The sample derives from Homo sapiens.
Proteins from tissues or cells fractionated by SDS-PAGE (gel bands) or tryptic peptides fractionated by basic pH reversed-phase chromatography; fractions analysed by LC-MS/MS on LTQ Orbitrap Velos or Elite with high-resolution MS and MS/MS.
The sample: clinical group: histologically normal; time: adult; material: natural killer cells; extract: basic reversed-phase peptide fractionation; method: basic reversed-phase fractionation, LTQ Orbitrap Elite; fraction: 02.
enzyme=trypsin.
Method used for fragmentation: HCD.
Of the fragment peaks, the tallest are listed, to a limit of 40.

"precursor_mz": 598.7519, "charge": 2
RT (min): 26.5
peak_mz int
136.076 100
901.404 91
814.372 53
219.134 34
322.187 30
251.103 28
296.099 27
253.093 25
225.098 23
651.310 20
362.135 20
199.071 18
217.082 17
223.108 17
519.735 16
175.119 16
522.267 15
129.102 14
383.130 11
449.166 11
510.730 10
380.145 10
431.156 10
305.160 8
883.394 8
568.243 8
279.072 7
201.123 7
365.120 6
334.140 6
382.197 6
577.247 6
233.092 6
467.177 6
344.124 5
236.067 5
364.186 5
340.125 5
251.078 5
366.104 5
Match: [Carbamyl]-DHSYEAEFR (confidence 99%)
PTMs: carbamylation on the N-terminus
Elemental formula: C51H69N15O19
Theoretical neutral mass: 1195.4894 Da
Bond coverage: 7 of 8
Source protein: T-box transcription factor TBX21 (TBX21, Q9UL17)
Location: 392-400
Protein's organism: Homo sapiens
Observed mass: 1195.489 Da
Assigned peaks: 136.076 immonium Y | 175.119 y_1 | 223.108 internal SY-28 | 225.098 internal HS | 233.092 internal SY-18 | 251.103 internal SY | 296.099 b_2 | 305.160 y_2-17 | 322.187 y_2 | 362.135 internal SYE-18 | 365.120 b_3-18 | 380.145 internal SYE | 383.130 b_3 | 510.730 y_8-18^2 | 519.735 y_8^2 | 522.267 y_4 | 651.310 y_5 | 814.372 y_6 | 883.394 y_7-18 | 901.404 y_7